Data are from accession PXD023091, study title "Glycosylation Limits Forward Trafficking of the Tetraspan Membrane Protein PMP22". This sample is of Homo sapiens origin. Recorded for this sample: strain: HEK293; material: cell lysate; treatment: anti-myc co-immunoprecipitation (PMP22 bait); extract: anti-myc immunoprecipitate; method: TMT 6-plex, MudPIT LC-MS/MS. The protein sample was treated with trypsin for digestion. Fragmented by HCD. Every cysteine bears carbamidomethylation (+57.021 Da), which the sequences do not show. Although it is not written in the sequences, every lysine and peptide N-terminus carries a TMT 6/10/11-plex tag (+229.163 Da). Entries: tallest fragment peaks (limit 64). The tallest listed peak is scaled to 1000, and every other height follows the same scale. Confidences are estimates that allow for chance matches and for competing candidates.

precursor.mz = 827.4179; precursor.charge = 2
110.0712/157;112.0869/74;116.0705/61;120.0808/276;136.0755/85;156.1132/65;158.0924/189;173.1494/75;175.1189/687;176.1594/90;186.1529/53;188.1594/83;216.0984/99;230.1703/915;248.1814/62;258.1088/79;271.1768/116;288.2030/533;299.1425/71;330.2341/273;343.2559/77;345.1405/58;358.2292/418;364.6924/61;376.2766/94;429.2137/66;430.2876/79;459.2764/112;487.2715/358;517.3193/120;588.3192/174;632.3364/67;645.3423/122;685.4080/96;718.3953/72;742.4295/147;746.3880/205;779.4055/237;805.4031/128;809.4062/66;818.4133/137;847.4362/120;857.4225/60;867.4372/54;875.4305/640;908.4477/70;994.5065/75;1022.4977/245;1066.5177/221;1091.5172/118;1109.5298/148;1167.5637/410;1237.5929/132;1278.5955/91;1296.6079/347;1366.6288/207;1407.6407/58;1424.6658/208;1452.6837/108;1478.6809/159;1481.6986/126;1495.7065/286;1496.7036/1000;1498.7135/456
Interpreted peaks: 230.1703 whole tag | 175.1189 y1 | 875.4305 b6 | 288.2030 y2 | 358.2292 b1 | 1167.5637 y10 | 487.2715 b2 | 1296.6079 y11 | 120.0808 immonium F | 330.2341 a1 | 1022.4977 b7 | 779.4055 y6 | 1066.5177 y9 | 1366.6288 b10 | 746.3880 b5 | 158.0924 y1-NH3 | 588.3192 b3 | 1109.5298 b8 | 818.4133 parent-H2O++ | 1237.5929 b9 | 645.3423 b4 | 847.4362 a6 | 1091.5172 b8-H2O | 271.1768 y2-NH3 | 459.2764 a2 | 216.0984 int(SQ) | 1278.5955 y11-H2O | 258.1088 int(QE) | 994.5065 a7 | 112.0869 immonium R-NH3 | 718.3953 a5 | 908.4477 y7 | 632.3364 y5 | 857.4225 b6-H2O | 345.1405 int(SQE)
Putative peptide: QETGTEFSQELR, near certain
Chemical formula: C67[13C]4H113N18[15N]O26
Calculated monoisotopic mass: 1652.8209 Da
Mass error: +0.2 ppm
Matched intensity: 66%
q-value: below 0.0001
Species: Homo sapiens
Measured neutral mass: 1652.821 Da
Order not fixed by the main ion series: none